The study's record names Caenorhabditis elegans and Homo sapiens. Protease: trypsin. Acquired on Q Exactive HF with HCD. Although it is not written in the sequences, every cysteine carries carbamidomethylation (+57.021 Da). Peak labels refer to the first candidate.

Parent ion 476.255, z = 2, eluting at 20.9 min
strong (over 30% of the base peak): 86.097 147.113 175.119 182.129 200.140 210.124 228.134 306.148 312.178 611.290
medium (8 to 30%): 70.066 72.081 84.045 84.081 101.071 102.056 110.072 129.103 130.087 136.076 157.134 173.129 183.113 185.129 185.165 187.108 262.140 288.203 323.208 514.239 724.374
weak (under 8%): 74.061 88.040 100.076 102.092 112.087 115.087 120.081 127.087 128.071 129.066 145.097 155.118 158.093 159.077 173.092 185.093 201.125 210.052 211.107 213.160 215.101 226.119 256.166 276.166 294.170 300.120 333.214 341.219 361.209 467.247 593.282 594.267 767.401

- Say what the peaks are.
  175.119 -> y1, 312.178 -> y2, 514.239 -> y4, 611.290 -> y5, 306.148 -> y5++, 724.374 -> y6, 228.134 -> b2, 341.219 -> b3, 158.093 -> y1-NH3, 294.170 -> y2-H2O, 593.282 -> y5-H2O, 594.267 -> y5-NH3, 210.124 -> b2-H2O, 211.107 -> b2-NH3, 323.208 -> b3-H2O, 101.071 -> a1, 200.140 -> a2, 467.247 -> p-H2O++, 185.093 -> internal PS, 185.165 -> internal VI-CO, 213.160 -> internal VI, 300.120 -> internal PSD, 70.066 -> Imm-P, 72.081 -> Imm-V, 84.045 -> Imm-Q-NH3, 86.097 -> Imm-L/I, 88.040 -> Imm-D, 110.072 -> Imm-H, 112.087 -> Imm-R-NH3

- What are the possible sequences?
  QVIPSDHR 95%

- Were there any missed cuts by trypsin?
  No, none.